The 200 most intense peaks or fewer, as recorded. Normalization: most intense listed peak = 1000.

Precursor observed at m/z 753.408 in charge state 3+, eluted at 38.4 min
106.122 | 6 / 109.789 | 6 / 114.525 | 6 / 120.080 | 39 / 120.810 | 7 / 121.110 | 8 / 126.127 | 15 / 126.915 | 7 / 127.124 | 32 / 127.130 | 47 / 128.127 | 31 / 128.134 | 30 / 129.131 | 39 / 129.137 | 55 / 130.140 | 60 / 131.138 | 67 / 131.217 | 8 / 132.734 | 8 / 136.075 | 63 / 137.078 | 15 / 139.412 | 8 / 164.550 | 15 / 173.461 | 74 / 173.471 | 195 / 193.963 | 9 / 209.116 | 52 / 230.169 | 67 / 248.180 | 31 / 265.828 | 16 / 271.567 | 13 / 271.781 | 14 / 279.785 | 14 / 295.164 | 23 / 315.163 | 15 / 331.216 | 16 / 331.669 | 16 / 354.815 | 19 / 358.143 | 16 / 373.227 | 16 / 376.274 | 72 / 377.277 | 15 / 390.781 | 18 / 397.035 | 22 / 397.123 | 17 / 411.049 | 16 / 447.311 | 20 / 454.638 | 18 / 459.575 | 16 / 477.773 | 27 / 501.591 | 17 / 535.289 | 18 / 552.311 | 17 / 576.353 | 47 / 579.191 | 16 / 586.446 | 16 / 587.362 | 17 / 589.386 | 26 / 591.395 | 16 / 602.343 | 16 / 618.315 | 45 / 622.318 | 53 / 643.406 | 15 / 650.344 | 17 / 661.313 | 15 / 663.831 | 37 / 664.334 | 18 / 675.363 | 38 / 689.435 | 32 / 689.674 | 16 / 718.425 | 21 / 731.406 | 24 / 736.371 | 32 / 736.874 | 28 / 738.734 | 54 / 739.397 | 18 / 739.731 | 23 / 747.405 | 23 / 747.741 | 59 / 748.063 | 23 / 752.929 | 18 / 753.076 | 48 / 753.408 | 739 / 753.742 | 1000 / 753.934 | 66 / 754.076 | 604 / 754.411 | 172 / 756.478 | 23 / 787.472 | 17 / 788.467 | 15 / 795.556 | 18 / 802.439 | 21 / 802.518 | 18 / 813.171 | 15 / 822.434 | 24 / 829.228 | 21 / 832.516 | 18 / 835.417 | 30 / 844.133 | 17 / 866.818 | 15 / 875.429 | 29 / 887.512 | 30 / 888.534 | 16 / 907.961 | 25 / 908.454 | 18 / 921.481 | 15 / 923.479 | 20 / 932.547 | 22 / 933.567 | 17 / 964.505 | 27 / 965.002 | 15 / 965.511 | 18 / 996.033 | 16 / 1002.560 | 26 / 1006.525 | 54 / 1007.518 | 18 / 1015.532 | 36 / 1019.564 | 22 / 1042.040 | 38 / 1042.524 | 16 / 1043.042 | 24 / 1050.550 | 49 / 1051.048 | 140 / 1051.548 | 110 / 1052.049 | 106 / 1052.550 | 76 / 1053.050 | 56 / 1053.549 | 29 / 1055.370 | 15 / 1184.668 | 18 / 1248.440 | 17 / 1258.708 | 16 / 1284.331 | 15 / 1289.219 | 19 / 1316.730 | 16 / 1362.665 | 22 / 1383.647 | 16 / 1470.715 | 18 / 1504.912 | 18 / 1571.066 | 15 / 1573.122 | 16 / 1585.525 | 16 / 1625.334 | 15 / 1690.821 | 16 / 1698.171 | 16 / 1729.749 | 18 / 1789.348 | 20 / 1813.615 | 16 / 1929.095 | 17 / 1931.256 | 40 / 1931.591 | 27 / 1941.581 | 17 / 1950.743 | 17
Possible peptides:
#1 (tmt)-TITLEVESSDTIENVK(tmt), carrying a sodium ion in place of a proton (+21.982 Da) at an undetermined site, 40%
#2 something else, 60%
Marked peaks: 126.127: tag reporter | 127.124: tag reporter | 127.130: tag reporter | 128.127: tag reporter | 128.134: tag reporter | 129.131: tag reporter | 129.137: tag reporter | 130.140: tag reporter | 131.138: tag reporter | 230.169: intact tag | 331.216: b_1 | 376.274: y_1 | 377.277: y_1+i | 535.289: y_7(2+) | 589.386: y_3 | 622.318: y_9(2+) | 718.425: y_4 | 736.371: y_11(2+) | 736.874: y_11(2+)+i | 747.405: prec-H2O(3+) | 747.741: prec-NH3(3+) | 753.408: prec(3+) | 753.742: prec(3+)+i | 754.076: prec(3+)+2i | 754.411: prec(3+)+3i | 787.472: b_5 | 907.961: y_14(2+) | 908.454: y_14(2+)+i | 932.547: y_6 | 964.505: y_15(2+) | 965.002: y_15(2+)+i | 965.511: y_15(2+)+2i

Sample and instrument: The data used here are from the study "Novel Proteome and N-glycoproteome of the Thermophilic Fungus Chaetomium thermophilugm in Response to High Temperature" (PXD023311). The sample is from Thermochaetoides thermophila. Experimental condition: strain: CGMCC 3.17990; material: mycelium; medium: CCM medium; time: 3 days growth; temperature: 30, 50 and 55 °C mixed in one TMT set; fraction: 8. Protease for the digest: trypsin. Fragment spectra were generated by HCD and measured on Q Exactive Plus.